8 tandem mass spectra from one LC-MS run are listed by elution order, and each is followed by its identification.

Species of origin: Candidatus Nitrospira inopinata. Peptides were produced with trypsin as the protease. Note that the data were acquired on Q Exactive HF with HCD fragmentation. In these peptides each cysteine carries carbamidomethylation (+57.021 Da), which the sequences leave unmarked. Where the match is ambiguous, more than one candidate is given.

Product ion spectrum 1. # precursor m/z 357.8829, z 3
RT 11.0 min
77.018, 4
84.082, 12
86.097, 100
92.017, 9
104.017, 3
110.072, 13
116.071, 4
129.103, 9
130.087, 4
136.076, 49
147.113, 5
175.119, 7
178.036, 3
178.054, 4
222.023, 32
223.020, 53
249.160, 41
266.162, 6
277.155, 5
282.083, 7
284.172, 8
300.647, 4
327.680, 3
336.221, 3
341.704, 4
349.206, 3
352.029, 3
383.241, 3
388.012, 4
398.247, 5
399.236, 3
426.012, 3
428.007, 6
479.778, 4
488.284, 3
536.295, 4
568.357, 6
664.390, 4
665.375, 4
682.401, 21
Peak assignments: 147.113 = y1 +K, 284.172 = y2 +H, 383.241 = y3 +V, 568.357 = y5 +GK, 682.401 = y6 +N, 341.704 = y6(2+), 398.247 = y7(2+) +I, 479.778 = y8(2+) +Y, 277.155 = b2 +IY, 129.103 = y1-H2O, 130.087 = y1-NH3, 266.162 = y2-H2O, 665.375 = y6-NH3, 249.160 = a2, 399.236 = internal NGKV, 84.082 = imm K-NH3, 86.097 = imm L/I, 110.072 = imm H, 136.076 = imm Y
Peptide: IYINGKVHK
Chance of being right: 99%
Precursor mass error: +3.0 ppm | Protein match: Short chain amide porin (NITINOP_2921, A0A0S4KUZ2) | Residues: 79-87 | Organism: Candidatus Nitrospira | Residues whose order the peaks leave open: G5-K6

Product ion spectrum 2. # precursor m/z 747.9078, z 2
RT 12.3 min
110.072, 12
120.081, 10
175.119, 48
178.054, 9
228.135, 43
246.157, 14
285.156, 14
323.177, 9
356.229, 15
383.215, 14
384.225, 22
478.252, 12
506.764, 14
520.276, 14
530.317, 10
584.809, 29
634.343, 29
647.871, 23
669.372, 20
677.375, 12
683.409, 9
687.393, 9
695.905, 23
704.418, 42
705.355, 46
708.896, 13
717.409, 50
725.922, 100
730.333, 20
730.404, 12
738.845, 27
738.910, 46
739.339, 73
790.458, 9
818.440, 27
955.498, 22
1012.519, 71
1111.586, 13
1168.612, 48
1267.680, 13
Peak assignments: 175.119 = y1 +R, 246.157 = y2 +A, 383.215 = y3 +H, 520.276 = y4 +H, 705.355 = y6 +GQ, 818.440 = y7 +L, 955.498 = y8 +H, 478.252 = y8(2+), 1012.519 = y9 +G, 506.764 = y9(2+), 1111.586 = y10 +V, 1168.612 = y11 +G, 584.809 = y11(2+), 1267.680 = y12 +V, 634.343 = y12(2+), 228.135 = b3 +AGV, 384.225 = b5 +VG, 677.375 = b8 +VGH, 790.458 = b9 +L, 356.229 = a5, 110.072 = imm H
Peptide: AGVVGVGHLGQHHAR
Chance of being right: 99%
Precursor mass error: +3.1 ppm | Protein match: Putative Oxidoreductase, Gfo/Idh/MocA family (NITINOP_3131, A0A0S4KUN8) | Residues: 6-20 | Organism: Candidatus Nitrospira | Residues whose order the peaks leave open: A1-V3, G10-Q11

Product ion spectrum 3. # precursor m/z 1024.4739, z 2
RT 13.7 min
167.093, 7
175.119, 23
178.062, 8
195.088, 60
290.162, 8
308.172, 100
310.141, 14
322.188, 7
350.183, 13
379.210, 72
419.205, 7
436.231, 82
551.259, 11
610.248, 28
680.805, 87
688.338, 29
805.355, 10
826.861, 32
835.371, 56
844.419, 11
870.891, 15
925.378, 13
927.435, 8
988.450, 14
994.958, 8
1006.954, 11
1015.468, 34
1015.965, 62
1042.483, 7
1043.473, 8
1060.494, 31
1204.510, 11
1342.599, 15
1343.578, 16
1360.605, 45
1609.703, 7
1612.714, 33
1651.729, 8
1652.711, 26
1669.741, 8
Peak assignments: 175.119 = y1 +R, 322.188 = y2 +F, 436.231 = y3 +N, 551.259 = y4 +D, 844.419 = y6 +RH, 1060.494 = y8 +SE, 1669.741 = y14, 835.371 = y14(2+), 870.891 = y15(2+) +A, 927.435 = y16(2+) +L, 195.088 = b2 +GH, 308.172 = b3 +L, 379.210 = b4 +A, 688.338 = b7 +PPD, 988.450 = b10 +GQD, 1612.714 = b15, 419.205 = y3-NH3, 1042.483 = y8-H2O, 1043.473 = y8-NH3, 1651.729 = y14-H2O, 1652.711 = y14-NH3, 826.861 = y14-NH3(2+), 290.162 = b3-H2O, 167.093 = a2, 1015.468 = parent-H2O(2+), 1015.965 = parent-NH3(2+), 310.141 = internal PPD, 610.248 = internal PPDGQD
Peptide: GHLAPPDGQDSERHDNFR
Chance of being right: 99%
Precursor mass error: +3.7 ppm | Protein match: Urease subunit alpha (ureC, A0A0S4KV95) | Residues: 389-406 | Organism: Candidatus Nitrospira | Residues whose order the peaks leave open: G1-H2, P5-D7, G8-D10, S11-E12, R13-H14

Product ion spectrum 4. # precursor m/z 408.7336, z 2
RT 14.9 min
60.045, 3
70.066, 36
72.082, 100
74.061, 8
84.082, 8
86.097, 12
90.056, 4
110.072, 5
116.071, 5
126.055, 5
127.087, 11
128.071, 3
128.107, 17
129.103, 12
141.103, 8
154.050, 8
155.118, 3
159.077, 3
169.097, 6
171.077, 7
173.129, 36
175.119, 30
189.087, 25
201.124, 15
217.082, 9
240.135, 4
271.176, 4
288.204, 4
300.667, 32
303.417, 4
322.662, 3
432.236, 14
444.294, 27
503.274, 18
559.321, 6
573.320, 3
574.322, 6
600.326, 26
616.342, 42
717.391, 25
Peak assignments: 175.119 = y1 +R, 288.204 = y2 +L, 444.294 = y4 +GV, 559.321 = y5 +D, 616.342 = y6 +G, 717.391 = y7 +T, 201.124 = b2 +VT, 271.176 = y2-NH3, 240.135 = b3-H2O, 173.129 = a2, 159.077 = internal TG, 72.082 = imm V, 74.061 = imm T, 86.097 = imm L/I
Peptide: VTGDGVLR
Chance of being right: 99%
Precursor mass error: +3.1 ppm | Protein match: Phosphoribosylformylglycinamidine synthase subunit PurL (purL, A0A0S4KUH1) | Residues: 342-349 | Organism: Candidatus Nitrospira | Residues whose order the peaks leave open: G5-V6

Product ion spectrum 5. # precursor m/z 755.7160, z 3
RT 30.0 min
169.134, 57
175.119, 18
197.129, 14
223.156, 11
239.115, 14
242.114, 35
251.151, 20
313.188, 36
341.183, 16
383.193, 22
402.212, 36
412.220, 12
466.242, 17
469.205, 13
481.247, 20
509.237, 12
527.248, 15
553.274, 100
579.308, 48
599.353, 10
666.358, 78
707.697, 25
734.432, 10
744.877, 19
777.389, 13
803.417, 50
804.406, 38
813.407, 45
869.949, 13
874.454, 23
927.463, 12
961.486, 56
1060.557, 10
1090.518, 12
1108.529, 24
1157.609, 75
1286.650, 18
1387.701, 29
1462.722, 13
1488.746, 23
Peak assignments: 175.119 = y1 +R, 466.242 = y4 +GSF, 553.274 = y5 +S, 666.358 = y6 +I, 803.417 = y7 +H, 402.212 = y7(2+), 874.454 = y8 +A, 961.486 = y9 +S, 481.247 = y9(2+), 1060.557 = y10 +V, 1157.609 = y11 +P, 579.308 = y11(2+), 1286.650 = y12 +E, 1387.701 = y13 +T, 1488.746 = y14 +T, 744.877 = y14(2+), 813.407 = y15(2+) +H, 869.949 = y16(2+) +I, 927.463 = y17(2+) +D, 707.697 = y20(3+) +PVA, 242.114 = b3 +SGP, 341.183 = b4 +V, 412.220 = b5 +A, 527.248 = b6 +D, 777.389 = b8 +IH, 1108.529 = b11 +TTE, 1462.722 = b15, 804.406 = y15-H2O(2+), 509.237 = b6-H2O, 1090.518 = b11-H2O, 313.188 = a4, 169.134 = internal PV-CO, 197.129 = internal PV, 223.156 = internal IH-CO, 239.115 = internal HT, 251.151 = internal IH, 383.193 = internal PVAD, 469.205 = internal HTTE
Peptide: SGPVADIHTTEPVSAHISGSFR
Chance of being right: 99%
Precursor mass error: +3.4 ppm | Protein match: Plastocyanin-like domain-containing protein (NITINOP_0728, A0A0S4KMV8) | Residues: 961-982 | Organism: Candidatus Nitrospira | Residues whose order the peaks leave open: S1-G2, G19-F21

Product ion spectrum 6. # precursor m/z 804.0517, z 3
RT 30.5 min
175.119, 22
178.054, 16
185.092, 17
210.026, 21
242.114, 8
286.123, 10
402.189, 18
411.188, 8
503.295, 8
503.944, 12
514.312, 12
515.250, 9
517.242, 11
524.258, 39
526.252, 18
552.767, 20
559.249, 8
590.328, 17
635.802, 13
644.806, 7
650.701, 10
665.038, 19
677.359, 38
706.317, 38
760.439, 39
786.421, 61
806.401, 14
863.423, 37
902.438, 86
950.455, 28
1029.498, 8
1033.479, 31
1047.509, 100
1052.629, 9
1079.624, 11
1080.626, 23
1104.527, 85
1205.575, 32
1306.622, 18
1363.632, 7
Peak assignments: 175.119 = y1 +R, 503.295 = y5, 590.328 = y6 +S, 677.359 = y7 +S, 806.401 = y8 +E, 863.423 = y9 +G, 950.455 = y10 +S, 1047.509 = y11 +P, 524.258 = y11(2+), 559.249 = b6, 706.317 = b7 +F, 402.189 = b8(2+) +P, 902.438 = b9 +V, 1033.479 = b10 +M, 517.242 = b10(2+), 552.767 = b11(2+) +A, 1205.575 = b12 +T, 1306.622 = b13 +T, 1363.632 = b14 +G, 1029.498 = y11-H2O, 515.250 = y11-H2O(2+), 644.806 = b13-H2O(2+), 185.092 = internal PS, 242.114 = internal GPS
Peptide: KGNSGDFPVMATTGPSGESSGALSR
Chance of being right: 99%
Precursor mass error: +4.2 ppm | Protein match: Uncharacterized protein (NITINOP_1582, A0A0S4KTC6) | Residues: 617-641 | Organism: Candidatus Nitrospira | Residues whose order the peaks leave open: K1-D6, G21-S24

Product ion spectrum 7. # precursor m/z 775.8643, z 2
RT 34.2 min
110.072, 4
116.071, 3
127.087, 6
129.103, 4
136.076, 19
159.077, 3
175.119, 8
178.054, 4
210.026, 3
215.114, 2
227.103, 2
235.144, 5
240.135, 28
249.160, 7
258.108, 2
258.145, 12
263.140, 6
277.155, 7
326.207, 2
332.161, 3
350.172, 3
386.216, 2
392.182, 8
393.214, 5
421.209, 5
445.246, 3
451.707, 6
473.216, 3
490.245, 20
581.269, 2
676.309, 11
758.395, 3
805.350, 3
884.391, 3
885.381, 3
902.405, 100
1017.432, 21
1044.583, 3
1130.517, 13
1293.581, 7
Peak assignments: 175.119 = y1 +R, 490.245 = y4 +PSM, 676.309 = y6 +GE, 805.350 = y7 +E, 902.405 = y8 +P, 451.707 = y8(2+), 1017.432 = y9 +D, 1130.517 = y10 +L, 1293.581 = y11 +Y, 159.077 = b2 +AS, 258.145 = b3 +V, 421.209 = b4 +Y, 473.216 = y4-NH3, 884.391 = y8-H2O, 885.381 = y8-NH3, 240.135 = b3-H2O, 393.214 = a4, 227.103 = internal PE, 235.144 = internal VY-CO, 249.160 = internal YL-CO, 263.140 = internal VY, 277.155 = internal YL, 332.161 = internal SVY-H2O, 350.172 = internal SVY, 392.182 = internal YLD, 136.076 = imm Y
Peptide: ASVYLDPEGEPSMR
Chance of being right: 99%
Precursor mass error: +3.7 ppm | Protein match: Uncharacterized protein (NITINOP_0677, A0A0S4KTF0) | Residues: 341-354 | Organism: Candidatus Nitrospira | Residues whose order the peaks leave open: A1-S2, G9-E10, P11-M13

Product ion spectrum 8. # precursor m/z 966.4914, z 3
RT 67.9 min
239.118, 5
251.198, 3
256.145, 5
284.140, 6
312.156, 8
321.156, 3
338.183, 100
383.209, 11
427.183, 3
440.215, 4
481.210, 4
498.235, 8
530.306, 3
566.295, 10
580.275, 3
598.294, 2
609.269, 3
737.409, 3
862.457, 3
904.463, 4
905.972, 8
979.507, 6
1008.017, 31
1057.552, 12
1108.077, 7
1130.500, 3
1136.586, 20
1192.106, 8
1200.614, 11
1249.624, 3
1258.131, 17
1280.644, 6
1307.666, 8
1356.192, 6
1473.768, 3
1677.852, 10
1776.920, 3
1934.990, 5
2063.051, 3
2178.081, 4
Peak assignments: 338.183 = y2 +YR, 566.295 = y4 +ID, 737.409 = y12(2+), 862.457 = y14(2+) +YS, 905.972 = y15(2+) +S, 979.507 = y16(2+) +F, 1008.017 = y17(2+) +G, 1057.552 = y18(2+) +V, 1108.077 = y19(2+) +T, 1136.586 = y20(2+) +G, 1200.614 = y21(2+) +Q, 1258.131 = y22(2+) +D, 1307.666 = y23(2+) +V, 1356.192 = y24(2+) +P, 904.463 = y24(3+), 284.140 = b2 +WP, 383.209 = b3 +V, 498.235 = b4 +D, 1280.644 = b23(2+), 321.156 = y2-NH3, 1192.106 = y21-NH3(2+), 1249.624 = y22-NH3(2+), 609.269 = b5-NH3, 256.145 = a2, 312.156 = internal PVD, 440.215 = internal PVDQ
Peptide: WPVDQGTVGFSYSPIEALRLDIDYR
Chance of being right: 99%
Precursor mass error: +4.4 ppm | Protein match: Putative Vitamin B12 transporter BtuB (NITINOP_2550, A0A0S4L0I7) | Residues: 582-606 | Organism: Candidatus Nitrospira | Residues whose order the peaks leave open: Y12-S13, P14-D21, I22-D23, Y24-R25